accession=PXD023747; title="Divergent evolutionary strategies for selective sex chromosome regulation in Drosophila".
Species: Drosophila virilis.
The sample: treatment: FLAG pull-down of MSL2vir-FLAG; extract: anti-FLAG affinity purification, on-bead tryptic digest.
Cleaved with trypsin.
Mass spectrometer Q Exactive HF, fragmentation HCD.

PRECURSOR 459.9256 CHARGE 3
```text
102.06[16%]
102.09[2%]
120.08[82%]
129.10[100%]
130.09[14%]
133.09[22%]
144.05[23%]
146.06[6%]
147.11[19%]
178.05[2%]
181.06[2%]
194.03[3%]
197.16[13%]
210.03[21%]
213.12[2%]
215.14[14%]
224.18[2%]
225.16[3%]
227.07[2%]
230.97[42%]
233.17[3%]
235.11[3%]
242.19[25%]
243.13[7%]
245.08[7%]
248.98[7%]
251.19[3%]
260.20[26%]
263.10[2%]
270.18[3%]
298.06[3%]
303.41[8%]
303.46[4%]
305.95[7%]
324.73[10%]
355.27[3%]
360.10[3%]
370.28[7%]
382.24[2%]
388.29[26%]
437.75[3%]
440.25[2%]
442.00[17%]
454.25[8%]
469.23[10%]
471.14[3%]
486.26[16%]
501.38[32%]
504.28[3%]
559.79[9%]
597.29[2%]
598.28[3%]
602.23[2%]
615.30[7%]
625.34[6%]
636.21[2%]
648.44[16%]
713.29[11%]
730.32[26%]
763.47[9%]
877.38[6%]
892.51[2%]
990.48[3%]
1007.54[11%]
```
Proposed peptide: ELKDEYVLQLK, 0.99
PTMs: none | Chemical formula: C63H104N14O20 | Calculated monoisotopic mass: 1376.7551 Da | Precursor error: -0.1 ppm | Intensity explained: 40% | Cleavages seen: 6 of 10 | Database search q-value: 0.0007 | Protein match: Fat-like cadherin-related tumor suppressor homolog (Dvir\GJ13735, B4LFN6) | Position in protein: 2614-2624 | Protein's organism: Drosophila virilis | Measured neutral mass: 1376.755 Da
Fragment matches:
102.06: a1
129.10: y1-H2O
130.09: y1-NH3
147.11: y1
215.14: a2
242.19: y2-H2O
243.13: b2
260.20: y2
382.24: y6²⁺
437.75: y7-H2O²⁺
454.25: precursor-NH3³⁺
469.23: b4-NH3
486.26: b4
504.28: y8²⁺
559.79: b9²⁺
597.29: b5-H2O
615.30: b5
763.47: y6
892.51: y7
1007.54: y8